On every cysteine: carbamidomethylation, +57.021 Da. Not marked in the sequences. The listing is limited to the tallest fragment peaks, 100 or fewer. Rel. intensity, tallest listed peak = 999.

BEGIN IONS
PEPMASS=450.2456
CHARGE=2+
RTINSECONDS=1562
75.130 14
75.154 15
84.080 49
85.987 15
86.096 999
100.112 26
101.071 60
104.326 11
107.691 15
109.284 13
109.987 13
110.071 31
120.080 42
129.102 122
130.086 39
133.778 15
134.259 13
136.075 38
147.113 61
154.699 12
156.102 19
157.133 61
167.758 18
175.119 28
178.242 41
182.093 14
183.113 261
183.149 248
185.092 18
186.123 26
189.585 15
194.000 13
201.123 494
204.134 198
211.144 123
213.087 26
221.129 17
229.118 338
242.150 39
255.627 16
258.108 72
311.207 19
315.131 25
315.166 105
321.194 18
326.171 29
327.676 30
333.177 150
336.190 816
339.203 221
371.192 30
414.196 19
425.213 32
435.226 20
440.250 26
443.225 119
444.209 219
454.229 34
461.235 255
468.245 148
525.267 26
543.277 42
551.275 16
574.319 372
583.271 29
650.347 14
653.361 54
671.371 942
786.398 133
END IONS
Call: IDPLQEGK
Probability: 99%
Other contenders: n/a
Mods: none; Theoretical neutral mass: 898.4760 Da; Error: +0.7 ppm; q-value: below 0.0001; Observed mass: 898.477 Da; Stretches of unproven order: none
Assigned peaks: 84.080 = K-NH3 immonium; 86.096 = L/I immonium; 101.071 = Q immonium; 129.102 = y(1)-H2O; 130.086 = y(1)-NH3; 147.113 = y(1); 183.149 = int. PL-CO; 185.092 = int. DP-CO; 186.123 = y(2)-H2O; 201.123 = a(2); 204.134 = y(2); 211.144 = int. PL; 213.087 = int. DP; 229.118 = b(2); 242.150 = int. LQ; 258.108 = int. QE; 315.131 = int. QEG; 315.166 = y(3)-H2O; 326.171 = b(3); 327.676 = y(6)-NH3++; 333.177 = y(3); 336.190 = y(6)++; 339.203 = int. PLQ; 371.192 = int. LQE; 443.225 = y(4)-H2O; 444.209 = y(4)-NH3; 454.229 = int. DPLQ; 461.235 = y(4); 468.245 = int. PLQE; 525.267 = int. PLQEG; 574.319 = y(5); 653.361 = y(6)-H2O; 671.371 = y(6); 786.398 = y(7)

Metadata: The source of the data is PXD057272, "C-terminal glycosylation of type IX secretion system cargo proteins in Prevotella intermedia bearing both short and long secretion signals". Species: Prevotella intermedia ATCC 25611 = DSM 20706. The sample: strain: ATCC 25611; medium: brain-heart infusion and tryptic soy broth with hemin, vitamin K and cysteine; time: 24 h growth. Proteins were subjected to digestion with trypsin. The data come from Orbitrap Fusion Lumos.